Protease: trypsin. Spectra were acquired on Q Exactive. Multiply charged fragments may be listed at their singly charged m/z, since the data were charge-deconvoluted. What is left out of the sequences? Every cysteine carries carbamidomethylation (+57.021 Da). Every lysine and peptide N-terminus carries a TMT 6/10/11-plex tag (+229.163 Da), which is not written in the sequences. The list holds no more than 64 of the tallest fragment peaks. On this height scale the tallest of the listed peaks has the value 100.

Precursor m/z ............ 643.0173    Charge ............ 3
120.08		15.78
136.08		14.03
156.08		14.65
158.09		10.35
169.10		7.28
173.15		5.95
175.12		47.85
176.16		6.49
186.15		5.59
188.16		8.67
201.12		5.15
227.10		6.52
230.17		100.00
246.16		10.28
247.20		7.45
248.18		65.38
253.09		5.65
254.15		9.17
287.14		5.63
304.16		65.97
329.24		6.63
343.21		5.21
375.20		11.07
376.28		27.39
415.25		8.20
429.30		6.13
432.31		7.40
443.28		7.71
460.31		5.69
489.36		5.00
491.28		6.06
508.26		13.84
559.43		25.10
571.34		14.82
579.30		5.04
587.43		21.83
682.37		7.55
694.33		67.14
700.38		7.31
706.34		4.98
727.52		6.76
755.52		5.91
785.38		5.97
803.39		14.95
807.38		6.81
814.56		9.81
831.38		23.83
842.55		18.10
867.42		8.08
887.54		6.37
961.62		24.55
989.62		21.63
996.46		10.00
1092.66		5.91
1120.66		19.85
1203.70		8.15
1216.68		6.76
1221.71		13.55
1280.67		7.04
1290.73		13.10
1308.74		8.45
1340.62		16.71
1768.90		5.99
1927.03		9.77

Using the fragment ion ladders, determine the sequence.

A neutral mass of 1926.030 Da follows from the precursor at m/z 643.0173 with charge 3+.

The y series goes from the C-terminus, and its starting value is water plus a proton (19.018):
y1 175.12: +156.10 = R
y2 304.16: +129.04 = E
y ion 706.34: +402.18 = a stretch that the mass alone does not identify
y ion 807.38: +101.04 = T
y ion 1340.62: +533.24 = a stretch that the mass alone does not identify
Spacing between the final y ion and MH+: 586.42 = K(+229.16) with the terminal +229.16

b ladder from the N-terminus, baseline proton = 1.007:
b1 587.43: +586.42 = K(+229.16) with the terminal +229.16
b3 755.52: +168.09 = a gap that could be A + P
b4 842.55: +87.03 = S
b5 989.62: +147.07 = F
b6 1120.66: +131.04 = M
b7 1221.71: +101.05 = T
b8 1308.74: +87.03 = S

From b 1308.74, y 304.16 and the neutral mass: 315.14 = a stretch that the mass alone does not identify

These steps get as far as K<168.09>SFMTS<315.14>ER, leaving the gaps open.

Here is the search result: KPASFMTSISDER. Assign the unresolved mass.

168.09: PA, 168.090 by calculation
315.14: ISD, 315.143 by calculation
The peptide's calculated mass is 1926.029 Da.

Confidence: 0.99
Matched peaks: 120.08 = Imm-F, 158.09 = y1-NH3, 175.12 = y1, 230.17 = intact tag, 287.14 = y2-NH3, 304.16 = y2, 559.43 = a1, 587.43 = b1, 706.34 = y6, 727.52 = a3, 755.52 = b3, 807.38 = y7, 814.56 = a4, 842.55 = b4, 961.62 = a5, 989.62 = b5, 1092.66 = a6, 1120.66 = b6, 1203.70 = b7-H2O, 1221.71 = b7, 1290.73 = b8-H2O, 1308.74 = b8, 1340.62 = y12, 1927.03 = prec